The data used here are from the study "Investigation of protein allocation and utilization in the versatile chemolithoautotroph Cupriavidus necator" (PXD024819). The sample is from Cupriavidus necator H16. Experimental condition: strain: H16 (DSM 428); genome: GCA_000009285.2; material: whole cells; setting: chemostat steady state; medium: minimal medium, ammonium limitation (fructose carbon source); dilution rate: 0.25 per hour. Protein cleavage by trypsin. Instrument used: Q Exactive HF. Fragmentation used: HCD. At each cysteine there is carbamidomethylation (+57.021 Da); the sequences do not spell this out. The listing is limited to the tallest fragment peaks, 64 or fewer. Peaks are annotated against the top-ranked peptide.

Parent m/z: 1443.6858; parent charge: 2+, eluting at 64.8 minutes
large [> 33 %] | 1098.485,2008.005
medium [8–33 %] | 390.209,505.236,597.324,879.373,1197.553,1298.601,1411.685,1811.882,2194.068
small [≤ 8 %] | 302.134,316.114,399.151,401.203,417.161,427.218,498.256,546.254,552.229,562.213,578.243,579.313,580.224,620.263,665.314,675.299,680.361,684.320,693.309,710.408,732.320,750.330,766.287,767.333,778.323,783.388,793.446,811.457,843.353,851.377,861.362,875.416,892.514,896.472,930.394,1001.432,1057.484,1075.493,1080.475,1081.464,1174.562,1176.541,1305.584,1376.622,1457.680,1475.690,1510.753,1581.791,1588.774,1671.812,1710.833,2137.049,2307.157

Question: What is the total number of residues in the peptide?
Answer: Its length is 26 residues.

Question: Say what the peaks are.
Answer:
1098.485,y(9)
2008.005,y(18)
1298.601,y(11)
1411.685,y(12)
505.236,y(4)
1197.553,y(10)
879.373,b(8)
390.209,y(3)
597.324,internal-PVTEAV
1811.882,y(16)
2194.068,y(20)
1581.791,y(14)
1510.753,y(13)
620.263,y(5)
861.362,b(8)-18
767.333,y(6)
498.256,internal-PVTEA
1075.493,b(10)
1710.833,y(15)
580.224,b(5)
1475.690,b(14)
693.309,b(6)
675.299,b(6)-18
930.394,y(7)
732.320,b(7)-18
1376.622,b(13)
417.161,b(4)
750.330,b(7)
562.213,b(5)-18
427.218,internal-EPVT
1081.464,y(9)-17
552.229,a(5)
851.377,a(8)
302.134,b(3)
1305.584,b(12)
1001.432,y(8)
1080.475,y(9)-18
2137.049,y(19)
1176.541,b(11)
1457.680,b(14)-18
665.314,a(6)
1057.484,b(10)-18
1588.774,b(15)
2307.157,y(21)
1671.812,b(16)-18
401.203,internal-VTEA
399.151,b(4)-18
316.114,internal-AED

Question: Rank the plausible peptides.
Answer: TAEDYLGEPVTEAVITVPAYFN[Deamidated]DSQR
Match probability: 99%

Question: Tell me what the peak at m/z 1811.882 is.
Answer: It is y(16) at m/z 1811.882: the last 16 residues (TEAVITVPAYFNDSQR), charge 1+.